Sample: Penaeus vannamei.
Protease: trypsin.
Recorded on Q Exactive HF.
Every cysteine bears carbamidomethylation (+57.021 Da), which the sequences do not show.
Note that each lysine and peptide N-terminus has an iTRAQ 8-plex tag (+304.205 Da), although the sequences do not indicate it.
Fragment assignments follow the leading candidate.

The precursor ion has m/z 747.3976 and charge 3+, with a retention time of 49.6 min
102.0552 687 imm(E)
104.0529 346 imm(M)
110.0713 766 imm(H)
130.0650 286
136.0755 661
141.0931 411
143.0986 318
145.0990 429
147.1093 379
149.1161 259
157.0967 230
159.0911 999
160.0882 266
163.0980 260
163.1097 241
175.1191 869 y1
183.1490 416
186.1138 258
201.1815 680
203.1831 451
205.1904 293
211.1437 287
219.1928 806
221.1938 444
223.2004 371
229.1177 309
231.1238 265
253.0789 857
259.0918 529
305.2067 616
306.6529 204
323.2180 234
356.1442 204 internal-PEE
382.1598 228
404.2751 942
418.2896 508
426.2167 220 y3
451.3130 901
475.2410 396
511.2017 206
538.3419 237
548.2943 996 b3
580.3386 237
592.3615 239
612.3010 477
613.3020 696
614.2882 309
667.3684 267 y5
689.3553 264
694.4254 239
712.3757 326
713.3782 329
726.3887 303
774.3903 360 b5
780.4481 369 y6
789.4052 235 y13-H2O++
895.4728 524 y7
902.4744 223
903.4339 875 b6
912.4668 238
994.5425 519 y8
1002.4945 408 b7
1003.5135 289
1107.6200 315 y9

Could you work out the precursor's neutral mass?
A neutral mass of 2239.171 Da follows from (m/z − 1.00728) × 3.

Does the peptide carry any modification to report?
No, none.

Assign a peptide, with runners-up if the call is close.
{"AGDPEEVMLVDLQLNHR": "confident, 99%"}

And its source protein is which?
CHK kinase-like domain-containing protein (C7M84_008850, A0A3R7PP40), residues 270 to 286.

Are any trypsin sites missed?
No.